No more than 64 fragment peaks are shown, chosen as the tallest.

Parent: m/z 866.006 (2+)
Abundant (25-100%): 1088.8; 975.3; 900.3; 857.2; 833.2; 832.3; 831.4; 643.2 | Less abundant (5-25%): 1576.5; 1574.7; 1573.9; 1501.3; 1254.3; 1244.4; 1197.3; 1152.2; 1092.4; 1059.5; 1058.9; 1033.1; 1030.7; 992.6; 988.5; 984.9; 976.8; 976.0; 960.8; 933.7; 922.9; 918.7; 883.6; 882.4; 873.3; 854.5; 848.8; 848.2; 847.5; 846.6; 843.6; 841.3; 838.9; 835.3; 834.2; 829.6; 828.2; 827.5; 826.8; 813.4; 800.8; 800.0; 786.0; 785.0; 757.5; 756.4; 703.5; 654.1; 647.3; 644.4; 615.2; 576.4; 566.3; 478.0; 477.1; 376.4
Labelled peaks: y1 +K[TMT6plex] (376.4); y2 +T (477.1); y3 +V (576.4); y4 +A (647.3); y6 +PS (831.4); y8 +GS (975.3); y9 +L (1088.8); b5 (643.2); b6 +L (756.4); b8 +GS (900.3); b8-H2O (882.4); a5 (615.2); b7 or y6-H2O (813.4); p-H2O(2+) (857.2); b5 iso1 (644.4); b6 iso1 (757.5); y6 iso1 (832.3); b8-H2O iso1 (883.6)
ID: [TMT6plex]-GEAGVLGSPSAVTK[TMT6plex]
Reliability: 0.99
Other possibilities: none in contention
Chemical formula: C70[13C]8H133N17[15N]2O24
Monoisotopic mass: 1729.9980 Da
From protein: Unconventional myosin-IXa (Myo9a, Q8C170)
Protein positions: 1576-1589
Observed mass: 1729.997 Da
Residues the ladder does not order: G1-V5, G7-S8, P9-S10

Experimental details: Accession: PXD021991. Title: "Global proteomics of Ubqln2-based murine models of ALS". The study covers Homo sapiens and Mus musculus. Conditions of this sample: material: hippocampus; tmt channels: Ubqln2 knockout and wild type littermates mixed; method: TMT10-plex SPS-MS3, Orbitrap Fusion; fraction: 6. The peptides come from proteins digested with trypsin. Fragmentation method: CID. Fragment tolerance: 0.5 m/z.